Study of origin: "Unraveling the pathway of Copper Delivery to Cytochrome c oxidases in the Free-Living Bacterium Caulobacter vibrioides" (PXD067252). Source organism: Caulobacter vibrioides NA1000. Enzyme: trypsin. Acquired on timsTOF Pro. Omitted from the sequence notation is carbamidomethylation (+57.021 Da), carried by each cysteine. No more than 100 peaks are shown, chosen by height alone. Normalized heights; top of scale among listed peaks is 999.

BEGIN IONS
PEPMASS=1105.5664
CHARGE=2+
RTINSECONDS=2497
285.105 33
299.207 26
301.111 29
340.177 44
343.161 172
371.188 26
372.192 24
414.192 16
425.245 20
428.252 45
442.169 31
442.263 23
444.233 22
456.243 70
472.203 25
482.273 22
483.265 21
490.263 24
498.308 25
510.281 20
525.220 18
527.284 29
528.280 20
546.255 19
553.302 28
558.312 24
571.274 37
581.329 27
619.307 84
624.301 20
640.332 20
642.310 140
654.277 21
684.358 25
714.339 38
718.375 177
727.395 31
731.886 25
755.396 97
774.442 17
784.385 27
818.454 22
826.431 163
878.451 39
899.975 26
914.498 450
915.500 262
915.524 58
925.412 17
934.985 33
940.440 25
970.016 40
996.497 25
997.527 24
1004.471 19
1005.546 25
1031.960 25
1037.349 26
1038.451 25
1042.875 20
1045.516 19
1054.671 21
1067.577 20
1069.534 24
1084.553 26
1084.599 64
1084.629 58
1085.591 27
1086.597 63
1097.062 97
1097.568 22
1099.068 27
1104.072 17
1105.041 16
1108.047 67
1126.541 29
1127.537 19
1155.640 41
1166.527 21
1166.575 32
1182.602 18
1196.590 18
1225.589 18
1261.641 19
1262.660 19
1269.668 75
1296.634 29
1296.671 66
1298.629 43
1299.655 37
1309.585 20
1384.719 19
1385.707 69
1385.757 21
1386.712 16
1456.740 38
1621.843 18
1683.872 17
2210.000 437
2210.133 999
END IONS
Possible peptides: {"AEAALADLANDAGLPVVETQGGK": 0.99}
Modifications: none | Elemental formula: C94H156N26O35 | Calculated monoisotopic mass: 2209.1226 Da | Precursor error: -2.0 ppm | Intensity explained: 57% | Cleavages seen: 14 of 22 | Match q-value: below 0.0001 | Protein: Myo-inositol catabolism protein IolD (iolD, A0A0H3C735) | Species: Caulobacter vibrioides | Measured neutral mass: 2209.118 Da | Order not shown by the fragments: A1-E2, N10-D11, G13-L14, P15-V16, T19-K23
Matched peaks:
490.263,y5
619.307,y6
718.375,y7
914.498,y9
1084.599,y11
1155.640,y12
1384.719,y14
1683.872,y17
970.016,y20^2
1005.546,y21^2
343.161,b4
456.243,b5
527.284,b6
642.310,b7
755.396,b8
826.431,b9
1126.541,b12
1296.634,b14
1067.577,y11-NH3
684.358,y14-NH3^2
624.301,b7-H2O
1166.527,b13-NH3
428.252,a5
1097.062,parent-NH3^2
2210.133,parent
915.500,y9+i
1097.568,parent-NH3^2+i
1127.537,b12+i